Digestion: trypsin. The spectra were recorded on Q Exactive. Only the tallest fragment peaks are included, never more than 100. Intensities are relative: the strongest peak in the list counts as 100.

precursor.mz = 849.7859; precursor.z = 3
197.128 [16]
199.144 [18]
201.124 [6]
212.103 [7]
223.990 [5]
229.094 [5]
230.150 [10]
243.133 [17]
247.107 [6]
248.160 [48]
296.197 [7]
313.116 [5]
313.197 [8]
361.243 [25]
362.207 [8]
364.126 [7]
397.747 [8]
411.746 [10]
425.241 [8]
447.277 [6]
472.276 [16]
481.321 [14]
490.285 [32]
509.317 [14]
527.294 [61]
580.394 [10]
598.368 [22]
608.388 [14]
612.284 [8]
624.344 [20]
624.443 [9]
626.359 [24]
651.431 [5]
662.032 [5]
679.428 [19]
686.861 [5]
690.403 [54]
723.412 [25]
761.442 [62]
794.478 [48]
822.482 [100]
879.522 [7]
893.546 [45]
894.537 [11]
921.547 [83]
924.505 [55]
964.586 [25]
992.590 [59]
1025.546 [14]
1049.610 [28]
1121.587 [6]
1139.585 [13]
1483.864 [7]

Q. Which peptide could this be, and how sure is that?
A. VVDGRVPVVAGTGSNNTYASIELTK
Conf.: 99%
Could also be: none

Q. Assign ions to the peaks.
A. int(VP) 197.128; b2 199.144; int(SI) 201.124; int(NN) 229.094; y2-H2O 230.150; int(IE) 243.133; y2 248.160; int(VPV) 296.197; int(GRV) 313.197; y3 361.243; b7(2+) 362.207; b8(2+) 411.746; y4-H2O 472.276; y4 490.285; b5 527.294; a6 598.368; b6 626.359; y6 690.403; b7 723.412; y7 761.442; b8 822.482; b9 921.547; y8 924.505; a10 964.586; b10 992.590; y9 1025.546; b11 1049.610; y10-H2O 1121.587; y10 1139.585

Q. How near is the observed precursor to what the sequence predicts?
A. Against the calculated m/z of 849.7853, the error is +0.7 ppm.

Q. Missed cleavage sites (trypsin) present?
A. The sequence shows 1: after R5.

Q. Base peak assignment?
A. The ion b8 accounts for m/z 822.482: the first 8 residues (VVDGRVPV), charge 1+.

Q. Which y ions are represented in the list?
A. y2, y3, y4, y6, y7, y8, y9 and y10.